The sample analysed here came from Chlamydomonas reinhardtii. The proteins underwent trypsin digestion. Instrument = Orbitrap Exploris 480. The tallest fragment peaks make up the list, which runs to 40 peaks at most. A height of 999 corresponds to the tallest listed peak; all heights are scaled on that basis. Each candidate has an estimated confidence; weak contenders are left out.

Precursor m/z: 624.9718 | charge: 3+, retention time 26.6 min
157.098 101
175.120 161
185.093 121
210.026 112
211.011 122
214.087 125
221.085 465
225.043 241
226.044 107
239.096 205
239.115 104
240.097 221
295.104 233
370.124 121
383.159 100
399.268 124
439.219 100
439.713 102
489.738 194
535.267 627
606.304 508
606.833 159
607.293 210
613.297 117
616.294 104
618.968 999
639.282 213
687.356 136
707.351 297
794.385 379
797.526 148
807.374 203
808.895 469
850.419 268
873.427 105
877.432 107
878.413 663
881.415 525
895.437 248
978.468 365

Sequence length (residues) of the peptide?
Peptide length = 18 residues.

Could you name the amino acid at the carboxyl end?
That is arginine (R).

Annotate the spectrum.
parent-H2O(3+) 618.968, b8-NH3 878.413, y5 535.267, y9 881.415, y6 606.304, y16(2+) 808.895, y8 794.385, y10 978.468, y7 707.351, b8 895.437, b2-NH3 240.097, b5-NH3 639.282, b7-NH3 807.374, y10(2+) 489.738, y1 175.120, y14(2+) 687.356, int(PS) 185.093, b8-H2O 877.432, b2-H2O 239.115, b8-NH3(2+) 439.713, int(PS-CO) 157.098, b8-H2O(2+) 439.219

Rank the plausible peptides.
QQQDRPAAPSSTAGMATR, probability 99%

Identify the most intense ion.
m/z 618.968 corresponds to parent-H2O(3+), i.e. the whole peptide after loss of water.

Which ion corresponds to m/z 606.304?
The annotation at m/z 606.304 is y6, which stands for the last 6 residues (AGMATR), charge 1+.

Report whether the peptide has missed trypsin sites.
No missed sites.